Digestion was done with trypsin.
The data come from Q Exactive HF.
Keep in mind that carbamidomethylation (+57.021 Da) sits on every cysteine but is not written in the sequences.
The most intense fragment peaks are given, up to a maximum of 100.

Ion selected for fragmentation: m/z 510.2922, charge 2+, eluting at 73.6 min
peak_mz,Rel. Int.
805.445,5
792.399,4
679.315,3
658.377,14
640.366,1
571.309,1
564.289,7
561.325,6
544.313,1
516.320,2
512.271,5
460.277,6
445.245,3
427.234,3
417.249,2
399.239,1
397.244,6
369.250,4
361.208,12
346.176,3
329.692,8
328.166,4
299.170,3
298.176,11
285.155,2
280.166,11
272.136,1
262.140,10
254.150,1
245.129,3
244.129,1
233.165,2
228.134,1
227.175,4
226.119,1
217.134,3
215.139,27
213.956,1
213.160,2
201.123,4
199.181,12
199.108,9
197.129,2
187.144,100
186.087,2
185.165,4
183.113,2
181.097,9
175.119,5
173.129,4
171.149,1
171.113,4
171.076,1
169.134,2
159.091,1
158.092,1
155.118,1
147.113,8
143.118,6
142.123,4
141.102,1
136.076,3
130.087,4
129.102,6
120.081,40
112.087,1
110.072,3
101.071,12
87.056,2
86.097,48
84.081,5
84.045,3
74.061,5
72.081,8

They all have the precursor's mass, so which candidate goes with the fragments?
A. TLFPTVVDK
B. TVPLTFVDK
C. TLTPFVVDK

The answer is A, TLFPTVVDK.

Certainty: 99%
Identified fragments: 72.081 = imm V, 74.061 = a1+, 84.081 = imm K-NH3, 86.097 = imm L/I, 120.081 = imm F, 129.102 = y1-H2O+, 130.087 = y1-NH3+, 147.113 = y1+, 171.113 = internal PT-CO, 173.129 = internal TV-CO, 181.097 = internal PT-H2O, 183.113 = internal TV-H2O, 187.144 = a2+, 197.129 = b2-H2O+, 199.108 = internal PT, 201.123 = internal TV, 215.139 = b2+, 217.134 = internal FP-CO, 244.129 = y2-H2O+, 245.129 = internal FP, 262.140 = y2+, 280.166 = internal PTV-H2O, 298.176 = internal PTV, 328.166 = internal FPT-H2O, 329.692 = y6++, 346.176 = internal FPT, 361.208 = y3+, 397.244 = internal PTVV, 445.245 = internal FPTV, 460.277 = y4+, 512.271 = internal PTVVD, 561.325 = y5+, 640.366 = y6-H2O+, 658.377 = y6+, 805.445 = y7+